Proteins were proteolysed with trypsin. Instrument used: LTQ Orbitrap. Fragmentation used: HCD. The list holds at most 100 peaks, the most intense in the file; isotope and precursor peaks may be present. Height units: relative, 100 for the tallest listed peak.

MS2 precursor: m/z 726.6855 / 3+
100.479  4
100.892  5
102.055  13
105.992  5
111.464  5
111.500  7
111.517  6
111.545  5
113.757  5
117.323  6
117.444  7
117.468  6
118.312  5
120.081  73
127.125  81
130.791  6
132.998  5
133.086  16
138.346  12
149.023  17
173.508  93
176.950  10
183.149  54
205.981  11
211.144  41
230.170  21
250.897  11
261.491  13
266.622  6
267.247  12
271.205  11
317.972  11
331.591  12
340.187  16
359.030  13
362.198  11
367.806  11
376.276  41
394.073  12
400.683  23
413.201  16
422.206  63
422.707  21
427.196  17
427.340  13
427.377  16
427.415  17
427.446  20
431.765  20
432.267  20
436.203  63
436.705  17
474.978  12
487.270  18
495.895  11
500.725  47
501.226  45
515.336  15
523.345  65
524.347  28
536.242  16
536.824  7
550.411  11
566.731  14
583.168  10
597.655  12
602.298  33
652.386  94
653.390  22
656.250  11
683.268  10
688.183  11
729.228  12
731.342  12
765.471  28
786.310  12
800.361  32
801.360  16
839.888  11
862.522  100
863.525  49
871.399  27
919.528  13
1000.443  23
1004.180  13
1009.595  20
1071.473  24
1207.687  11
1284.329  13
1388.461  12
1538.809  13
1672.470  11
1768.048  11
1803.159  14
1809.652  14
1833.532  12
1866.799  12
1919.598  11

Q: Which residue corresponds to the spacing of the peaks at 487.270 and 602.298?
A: The interval measures 115.028 and matches aspartate (D), residue mass 115.027.

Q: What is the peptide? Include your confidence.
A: (+229.16)-GAEDES(+79.97)AEAFPLEFK(+229.16)
Conf.: 0.99

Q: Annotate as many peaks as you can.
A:
862.522: y5
652.386: y3
127.125: reporter ion
120.081: Imm-F
523.345: y2
863.525: y5 M+1
376.276: y1
602.298: b4
800.361: b6-H3PO4
524.347: y2 M+1
765.471: y4
871.399: b7-H3PO4
1071.473: b9-H3PO4
1000.443: b8-H3PO4
653.390: y3 M+1
230.170: tag ion
1009.595: y6
431.765: y5^2
432.267: y5^2 M+1
487.270: b3
801.360: b6-H3PO4 M+1
340.187: int(PLE)
102.055: Imm-E
731.342: b5

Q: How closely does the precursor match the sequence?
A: That is an error of +0.5 ppm, since the calculated m/z is 726.6851.

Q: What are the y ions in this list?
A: y1, y2, y3, y4, y5 and y6.

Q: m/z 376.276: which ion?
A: The signal at m/z 376.276 corresponds to y1, namely the last residue (K), charge 1+.

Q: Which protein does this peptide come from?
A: Pro-opiomelanocortin (POMC, P01189), residues 163 to 177.